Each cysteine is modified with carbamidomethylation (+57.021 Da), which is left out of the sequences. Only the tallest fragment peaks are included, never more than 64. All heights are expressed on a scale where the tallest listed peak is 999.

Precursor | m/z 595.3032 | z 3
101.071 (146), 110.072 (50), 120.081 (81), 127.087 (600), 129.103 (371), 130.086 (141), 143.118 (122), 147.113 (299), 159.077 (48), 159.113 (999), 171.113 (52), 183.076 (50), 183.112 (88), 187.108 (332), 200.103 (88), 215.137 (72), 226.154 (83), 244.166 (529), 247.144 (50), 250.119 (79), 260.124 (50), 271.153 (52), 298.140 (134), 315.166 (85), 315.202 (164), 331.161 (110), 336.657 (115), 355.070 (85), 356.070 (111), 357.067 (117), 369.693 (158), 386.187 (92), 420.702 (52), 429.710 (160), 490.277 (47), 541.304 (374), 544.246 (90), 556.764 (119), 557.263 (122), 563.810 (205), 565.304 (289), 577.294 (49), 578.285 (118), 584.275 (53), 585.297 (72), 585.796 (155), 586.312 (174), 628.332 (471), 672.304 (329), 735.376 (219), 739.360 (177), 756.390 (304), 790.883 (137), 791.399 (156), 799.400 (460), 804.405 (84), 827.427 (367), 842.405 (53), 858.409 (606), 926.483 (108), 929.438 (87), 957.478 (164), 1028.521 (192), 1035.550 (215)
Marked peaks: immonium Q at 101.071 | y1-H2O at 129.103 | y1-NH3 at 130.086 | int(VA-CO) at 143.118 | y1 at 147.113 | a2 at 159.113 | int(VA) at 171.113 | b2 at 187.108 | int(AQ) at 200.103 | y2-H2O at 226.154 | y2 at 244.166 | y5^2 at 271.153 | b3-NH3 at 298.140 | b3 at 315.166 | y3 at 315.202 | y7-H2O^2 at 369.693 | b8-H2O^2 at 420.702 | b8^2 at 429.710 | y5 at 541.304 | y6 at 628.332 | y14^2 at 735.376 | y7-NH3 at 739.360 | y7 at 756.390 | y15-NH3^2 at 790.883 | y15^2 at 799.400 | y8 at 827.427 | b8 at 858.409 | b9 at 957.478 | b10 at 1028.521
Leading candidate: SVQGRNTDVAQSPEAPK - firm, 99%
PTMs: none | Formula: C73H122N24O28 | Calculated monoisotopic mass: 1782.8860 Da | Error: +1.0 ppm | Matched intensity: 63% | Bonds covered: 10 of 16 | Protein: Ribosome-binding protein 1 (RRBP1, Q9P2E9) | Protein positions: 604-620 | Species: Homo sapiens

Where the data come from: The sample is from Homo sapiens. The sample: material: colorectal tissue, microdissected cells (FFPE); clinical group: cancer. Fragmented by HCD.